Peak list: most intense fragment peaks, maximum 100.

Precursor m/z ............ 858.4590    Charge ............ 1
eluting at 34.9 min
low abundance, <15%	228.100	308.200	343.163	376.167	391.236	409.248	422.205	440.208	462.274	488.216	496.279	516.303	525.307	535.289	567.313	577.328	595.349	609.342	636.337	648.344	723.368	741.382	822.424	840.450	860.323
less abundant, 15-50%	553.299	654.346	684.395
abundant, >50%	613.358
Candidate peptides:
1. SSAPPITSV [99%]
Modified residues: none | Chemical formula: C37H63N9O14 | Precursor error: +2.7 ppm | Matched intensity: 93% | Bonds covered: 7 of 8 | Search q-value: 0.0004 | Taxon: Homo sapiens | Precursor neutral mass: 857.452 Da
Ion assignments: 516.303 -> y5 | 613.358 -> y6 | 684.395 -> y7 | 343.163 -> b4 | 440.208 -> b5 | 553.299 -> b6 | 654.346 -> b7 | 741.382 -> b8 | 595.349 -> y6-H2O | 422.205 -> b5-H2O | 535.289 -> b6-H2O | 636.337 -> b7-H2O | 723.368 -> b8-H2O | 525.307 -> a6 | 840.450 -> p-H2O | 308.200 -> internal PPI | 409.248 -> internal PPIT | 496.279 -> internal PPITS

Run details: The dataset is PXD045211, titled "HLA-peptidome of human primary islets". Taxon: Homo sapiens. Experimental condition: material: pancreatic islets; clinical group: non-diabetic donor; treatment: none (untreated); extract: HLA class I-bound peptides (W6/32 immunoprecipitation). The peptides under study were measured in the absence of a protease digestion step. The data come from timsTOF SCP.